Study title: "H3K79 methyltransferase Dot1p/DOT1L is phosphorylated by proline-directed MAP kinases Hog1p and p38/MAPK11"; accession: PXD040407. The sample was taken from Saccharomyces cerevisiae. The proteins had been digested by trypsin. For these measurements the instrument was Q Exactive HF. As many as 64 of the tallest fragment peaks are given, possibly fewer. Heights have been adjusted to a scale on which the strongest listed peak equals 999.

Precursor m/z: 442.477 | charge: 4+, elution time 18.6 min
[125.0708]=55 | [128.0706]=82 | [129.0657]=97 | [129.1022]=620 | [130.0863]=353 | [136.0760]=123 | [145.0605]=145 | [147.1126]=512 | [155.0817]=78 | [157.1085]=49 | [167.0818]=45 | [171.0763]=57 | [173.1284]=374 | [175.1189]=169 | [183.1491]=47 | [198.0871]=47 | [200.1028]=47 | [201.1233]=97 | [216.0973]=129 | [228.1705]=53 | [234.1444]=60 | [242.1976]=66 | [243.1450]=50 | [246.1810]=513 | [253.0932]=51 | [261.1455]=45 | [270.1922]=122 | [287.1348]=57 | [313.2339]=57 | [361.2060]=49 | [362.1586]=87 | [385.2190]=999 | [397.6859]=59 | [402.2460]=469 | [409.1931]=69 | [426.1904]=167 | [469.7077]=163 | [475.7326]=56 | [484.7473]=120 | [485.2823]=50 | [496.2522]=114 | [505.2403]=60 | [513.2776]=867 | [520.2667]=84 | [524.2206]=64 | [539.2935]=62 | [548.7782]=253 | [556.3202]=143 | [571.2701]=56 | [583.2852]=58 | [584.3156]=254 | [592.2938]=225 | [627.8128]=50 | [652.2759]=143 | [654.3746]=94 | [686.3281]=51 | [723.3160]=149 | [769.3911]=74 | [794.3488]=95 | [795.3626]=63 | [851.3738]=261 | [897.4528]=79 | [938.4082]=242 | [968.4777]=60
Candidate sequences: {"RIDQASGAAQDRHDVK": "99%"}
PTMs: none; Intensity explained: 63%; Bond coverage: 12 of 15; Organism: Saccharomyces cerevisiae; Stretches of unproven order: R1-I2, D11-H13
Ion assignments:
[125.0708]=55 (unknown) | [128.0706]=82 (unknown) | [129.0657]=97 (GA internal) | [129.1022]=620 (y1-H2O) | [130.0863]=353 (y1-NH3) | [136.0760]=123 (unknown) | [145.0605]=145 (SG internal) | [147.1126]=512 (y1) | [155.0817]=78 (unknown) | [157.1085]=49 (unknown) | [167.0818]=45 (unknown) | [171.0763]=57 (unknown) | [173.1284]=374 (unknown) | [175.1189]=169 (unknown) | [183.1491]=47 (unknown) | [198.0871]=47 (ASG-H2O internal) | [200.1028]=47 (QA internal) | [201.1233]=97 (unknown) | [216.0973]=129 (ASG internal) | [228.1705]=53 (y2-H2O) | [234.1444]=60 (unknown) | [242.1976]=66 (a2) | [243.1450]=50 (unknown) | [246.1810]=513 (y2) | [253.0932]=51 (HD internal) | [261.1455]=45 (unknown) | [270.1922]=122 (b2) | [287.1348]=57 (QAS internal) | [313.2339]=57 (unknown) | [361.2060]=49 (y3) | [362.1586]=87 (unknown) | [385.2190]=999 (b3) | [397.6859]=59 (unknown) | [402.2460]=469 (unknown) | [409.1931]=69 (DRH internal) | [426.1904]=167 (unknown) | [469.7077]=163 (unknown) | [475.7326]=56 (unknown) | [484.7473]=120 (y8^2) | [485.2823]=50 (a4) | [496.2522]=114 (b4-NH3) | [505.2403]=60 (unknown) | [513.2776]=867 (b4) | [520.2667]=84 (y9^2) | [524.2206]=64 (DRHD internal) | [539.2935]=62 (unknown) | [548.7782]=253 (y10^2) | [556.3202]=143 (a5) | [571.2701]=56 (unknown) | [583.2852]=58 (y11-H2O^2) | [584.3156]=254 (b5) | [592.2938]=225 (y11^2) | [627.8128]=50 (y12^2) | [652.2759]=143 (unknown) | [654.3746]=94 (unknown) | [686.3281]=51 (unknown) | [723.3160]=149 (unknown) | [769.3911]=74 (y6) | [794.3488]=95 (unknown) | [795.3626]=63 (unknown) | [851.3738]=261 (unknown) | [897.4528]=79 (y7) | [938.4082]=242 (unknown) | [968.4777]=60 (unknown)